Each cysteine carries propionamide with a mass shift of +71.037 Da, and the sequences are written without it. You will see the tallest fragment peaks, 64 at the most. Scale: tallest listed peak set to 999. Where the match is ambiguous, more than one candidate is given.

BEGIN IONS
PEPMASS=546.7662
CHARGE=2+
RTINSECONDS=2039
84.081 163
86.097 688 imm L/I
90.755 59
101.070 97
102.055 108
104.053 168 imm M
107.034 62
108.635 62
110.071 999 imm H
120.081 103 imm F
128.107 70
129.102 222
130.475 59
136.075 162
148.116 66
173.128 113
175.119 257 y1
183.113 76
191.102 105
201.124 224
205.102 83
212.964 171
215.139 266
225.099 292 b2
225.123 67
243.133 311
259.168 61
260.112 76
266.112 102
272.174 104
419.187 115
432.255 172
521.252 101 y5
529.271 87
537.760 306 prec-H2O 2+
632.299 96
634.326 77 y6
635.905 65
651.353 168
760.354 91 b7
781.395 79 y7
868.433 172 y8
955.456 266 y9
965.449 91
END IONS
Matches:
  HSSFLMGASR (prob. 99%)
Formula: C46H73N15O14S; Monoisotopic mass: 1091.5182 Da; Bonds covered: 7 of 9; Protein match: Solute carrier family 17 member 3 (SLC17A3, A0AAF6DLE1); Residues: 423-432; Organism: Bos taurus; Observed mass: 1091.518 Da; Order not fixed by the main ion series: M6-G7, A8-S9

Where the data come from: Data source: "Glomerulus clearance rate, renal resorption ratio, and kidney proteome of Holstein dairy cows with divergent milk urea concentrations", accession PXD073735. Taxonomy: Bos taurus. The sample: strain: German Holstein; material: kidney cortex and medulla; medium: total mixed ration, 15% crude protein. Proteolysis: trypsin. Acquisition was done on Q Exactive HF.